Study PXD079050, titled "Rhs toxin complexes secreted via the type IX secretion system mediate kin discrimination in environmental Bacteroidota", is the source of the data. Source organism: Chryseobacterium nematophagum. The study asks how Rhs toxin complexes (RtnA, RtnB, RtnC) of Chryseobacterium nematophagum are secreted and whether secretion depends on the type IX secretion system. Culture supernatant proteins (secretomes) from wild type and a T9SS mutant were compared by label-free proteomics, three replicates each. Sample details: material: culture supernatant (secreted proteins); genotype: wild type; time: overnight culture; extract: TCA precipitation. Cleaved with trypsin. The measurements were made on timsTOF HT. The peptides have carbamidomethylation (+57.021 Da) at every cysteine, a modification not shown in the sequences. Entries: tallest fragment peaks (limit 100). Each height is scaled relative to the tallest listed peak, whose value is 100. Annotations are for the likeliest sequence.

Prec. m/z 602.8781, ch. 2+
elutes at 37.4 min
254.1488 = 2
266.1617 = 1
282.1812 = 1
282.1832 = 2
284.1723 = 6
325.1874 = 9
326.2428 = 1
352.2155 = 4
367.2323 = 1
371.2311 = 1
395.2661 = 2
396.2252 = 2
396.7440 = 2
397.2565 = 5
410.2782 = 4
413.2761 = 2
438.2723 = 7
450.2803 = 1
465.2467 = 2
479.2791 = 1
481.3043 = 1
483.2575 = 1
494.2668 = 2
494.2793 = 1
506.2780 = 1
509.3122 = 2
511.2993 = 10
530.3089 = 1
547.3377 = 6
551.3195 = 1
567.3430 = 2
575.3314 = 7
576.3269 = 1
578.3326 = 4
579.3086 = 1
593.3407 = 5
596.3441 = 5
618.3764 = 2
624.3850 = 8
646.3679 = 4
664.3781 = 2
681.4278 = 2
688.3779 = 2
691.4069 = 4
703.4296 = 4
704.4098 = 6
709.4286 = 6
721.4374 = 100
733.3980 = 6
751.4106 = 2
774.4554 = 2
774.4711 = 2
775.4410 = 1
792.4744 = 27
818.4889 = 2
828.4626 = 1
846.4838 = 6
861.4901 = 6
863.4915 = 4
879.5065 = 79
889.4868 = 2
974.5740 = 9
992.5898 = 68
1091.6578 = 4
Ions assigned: y_2 284.17 | y_3 397.26 | y_4 511.30 | y_5 624.39 | y_6 721.44 | y_7 792.47 | y_7²⁺ 396.74 | y_8 879.51 | y_9 992.59 | y_10 1091.66 | b_3 326.24 | b_4 413.28 | y_2-H2O 266.16 | y_6-NH3 704.41 | y_7-NH3 775.44 | y_8-H2O 861.49 | y_9-H2O 974.57 | b_4-H2O 395.27 | internal APL 282.18 | internal PLN 325.19 | internal VLSA 371.23 | internal APLN 396.23 | internal PLNI 438.27 | internal PLNIH 575.33
Rank 1: LVLSAPLNIHK [99%]
PTMs: none
Molecular formula: C56H97N15O14
Calculated monoisotopic mass: 1203.7339 Da
Precursor mass error: +6.4 ppm
Share of listed intensity explained: 78%
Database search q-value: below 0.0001
From protein: T9SS C-terminal target domain-containing protein (D1632_17690, A0A3M7L7F5)
Protein positions: 234-244
Precursor neutral mass: 1203.742 Da